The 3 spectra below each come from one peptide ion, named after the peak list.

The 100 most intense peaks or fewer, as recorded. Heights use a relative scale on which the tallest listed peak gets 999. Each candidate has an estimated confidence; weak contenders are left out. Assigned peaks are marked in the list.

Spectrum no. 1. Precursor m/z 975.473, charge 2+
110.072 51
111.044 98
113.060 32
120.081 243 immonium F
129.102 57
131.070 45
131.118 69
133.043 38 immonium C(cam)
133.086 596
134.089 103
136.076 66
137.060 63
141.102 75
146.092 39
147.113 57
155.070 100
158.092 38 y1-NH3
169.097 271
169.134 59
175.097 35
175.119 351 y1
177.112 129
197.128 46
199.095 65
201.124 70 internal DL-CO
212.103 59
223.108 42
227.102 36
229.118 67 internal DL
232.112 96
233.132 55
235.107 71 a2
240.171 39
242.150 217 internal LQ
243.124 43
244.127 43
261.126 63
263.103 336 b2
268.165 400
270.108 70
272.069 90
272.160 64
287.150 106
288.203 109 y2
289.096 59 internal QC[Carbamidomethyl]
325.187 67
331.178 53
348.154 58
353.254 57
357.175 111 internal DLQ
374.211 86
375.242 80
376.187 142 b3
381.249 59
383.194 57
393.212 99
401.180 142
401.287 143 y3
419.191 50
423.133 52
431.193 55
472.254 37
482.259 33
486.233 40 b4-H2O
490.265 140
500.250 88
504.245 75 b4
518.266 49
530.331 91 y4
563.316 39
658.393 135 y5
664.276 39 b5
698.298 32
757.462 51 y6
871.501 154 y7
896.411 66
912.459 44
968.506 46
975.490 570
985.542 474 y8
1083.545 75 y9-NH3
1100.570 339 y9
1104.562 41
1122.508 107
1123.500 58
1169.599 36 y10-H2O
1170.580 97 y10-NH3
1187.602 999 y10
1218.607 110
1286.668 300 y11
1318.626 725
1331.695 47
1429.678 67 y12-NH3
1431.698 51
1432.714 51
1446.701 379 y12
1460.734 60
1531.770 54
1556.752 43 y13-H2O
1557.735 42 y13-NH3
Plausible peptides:
1) FDLQC[Carbamidomethyl]VSN[Deamidated]NNVQELLR [firm]

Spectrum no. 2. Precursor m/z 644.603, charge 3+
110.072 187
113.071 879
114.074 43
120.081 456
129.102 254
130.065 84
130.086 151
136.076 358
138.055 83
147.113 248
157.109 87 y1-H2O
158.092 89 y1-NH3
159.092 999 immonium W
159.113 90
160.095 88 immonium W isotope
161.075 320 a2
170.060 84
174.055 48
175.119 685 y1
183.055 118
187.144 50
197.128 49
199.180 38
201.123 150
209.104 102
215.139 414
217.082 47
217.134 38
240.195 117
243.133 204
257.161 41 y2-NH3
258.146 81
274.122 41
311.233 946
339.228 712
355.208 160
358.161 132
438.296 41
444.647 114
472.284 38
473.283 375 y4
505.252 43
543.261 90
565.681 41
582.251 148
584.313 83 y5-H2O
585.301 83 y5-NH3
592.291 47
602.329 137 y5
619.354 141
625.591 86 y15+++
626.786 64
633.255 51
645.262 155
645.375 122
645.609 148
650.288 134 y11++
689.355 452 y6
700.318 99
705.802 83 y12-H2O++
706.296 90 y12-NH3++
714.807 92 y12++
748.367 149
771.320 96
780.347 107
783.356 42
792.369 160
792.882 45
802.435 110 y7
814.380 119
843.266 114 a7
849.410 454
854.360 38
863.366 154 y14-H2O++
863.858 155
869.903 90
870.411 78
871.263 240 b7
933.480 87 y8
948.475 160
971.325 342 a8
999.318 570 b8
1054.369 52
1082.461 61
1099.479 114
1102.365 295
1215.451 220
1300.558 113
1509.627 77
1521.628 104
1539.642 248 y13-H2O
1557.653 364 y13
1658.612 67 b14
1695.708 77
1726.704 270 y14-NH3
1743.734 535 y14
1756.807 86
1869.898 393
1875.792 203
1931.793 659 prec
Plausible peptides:
1) GMWEEAEQMLSEAQVR + a calcium ion in place of two protons (+37.947 Da) (site open) [good]

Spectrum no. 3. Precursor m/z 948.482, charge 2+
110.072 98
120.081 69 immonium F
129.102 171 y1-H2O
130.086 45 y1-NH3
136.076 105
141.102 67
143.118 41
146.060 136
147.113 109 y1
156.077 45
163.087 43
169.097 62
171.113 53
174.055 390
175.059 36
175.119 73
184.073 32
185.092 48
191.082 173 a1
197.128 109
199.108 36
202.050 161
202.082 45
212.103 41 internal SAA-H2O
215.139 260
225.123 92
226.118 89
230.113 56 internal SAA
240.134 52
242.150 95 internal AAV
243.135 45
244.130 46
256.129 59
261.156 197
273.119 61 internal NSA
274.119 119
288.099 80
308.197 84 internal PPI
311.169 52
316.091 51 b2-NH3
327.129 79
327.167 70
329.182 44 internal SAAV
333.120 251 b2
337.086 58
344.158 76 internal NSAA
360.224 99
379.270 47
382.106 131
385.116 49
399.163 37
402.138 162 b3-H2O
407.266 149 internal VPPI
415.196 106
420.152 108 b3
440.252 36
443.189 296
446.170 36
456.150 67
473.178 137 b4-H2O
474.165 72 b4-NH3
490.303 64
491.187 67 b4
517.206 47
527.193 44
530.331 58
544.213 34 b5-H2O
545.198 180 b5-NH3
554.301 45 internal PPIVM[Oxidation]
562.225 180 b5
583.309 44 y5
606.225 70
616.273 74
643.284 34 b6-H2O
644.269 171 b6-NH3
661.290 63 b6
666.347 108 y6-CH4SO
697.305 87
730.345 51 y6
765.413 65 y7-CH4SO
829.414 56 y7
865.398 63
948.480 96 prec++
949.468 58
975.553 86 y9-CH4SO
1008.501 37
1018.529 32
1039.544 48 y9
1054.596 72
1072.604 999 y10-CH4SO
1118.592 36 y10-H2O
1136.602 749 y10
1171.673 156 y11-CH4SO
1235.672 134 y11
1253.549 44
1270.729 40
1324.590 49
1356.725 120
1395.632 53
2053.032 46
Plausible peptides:
1) W[Dioxidation]NSAAVVPPIVM[Oxidation]STTFK [good]

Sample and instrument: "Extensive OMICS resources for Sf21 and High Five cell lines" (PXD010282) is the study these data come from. Species listed for the study: Spodoptera frugiperda and Trichoplusia ni. Proteins were proteolysed with trypsin. Processing: isotope clusters collapsed and converted to charge 1; other peaks left as measured.